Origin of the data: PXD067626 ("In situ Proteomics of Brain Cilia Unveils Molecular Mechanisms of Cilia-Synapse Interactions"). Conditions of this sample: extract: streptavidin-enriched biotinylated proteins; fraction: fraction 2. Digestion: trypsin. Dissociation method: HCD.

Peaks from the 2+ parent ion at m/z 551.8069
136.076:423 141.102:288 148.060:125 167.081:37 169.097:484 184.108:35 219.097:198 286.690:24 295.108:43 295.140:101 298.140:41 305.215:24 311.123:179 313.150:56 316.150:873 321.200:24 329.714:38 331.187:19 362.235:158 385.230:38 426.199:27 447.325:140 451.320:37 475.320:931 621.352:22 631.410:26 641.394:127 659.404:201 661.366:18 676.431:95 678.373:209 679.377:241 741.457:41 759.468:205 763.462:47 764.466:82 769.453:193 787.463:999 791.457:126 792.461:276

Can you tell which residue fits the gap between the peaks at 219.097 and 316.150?
Taking the difference yields 97.053, in agreement with proline (P), residue mass 97.053.

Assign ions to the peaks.
148.060	y1 +E
219.097	y2 +A
316.150	y3 +P
362.235	b1 +[TMTpro]-G
475.320	b2 +I
659.404	b4 +PS
787.463	b5 +Q
298.140	y3-H2O
426.199	y4-H2O
641.394	b4-H2O
769.453	b5-H2O
447.325	a2
631.410	a4
759.468	a5
141.102	int(PA-CO)
169.097	int(PA)
295.140	int(PSQ-H2O)
313.150	int(PSQ)
305.215	tag ion

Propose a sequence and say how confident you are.
- [TMTpro]-GIPSQPAE | 0.99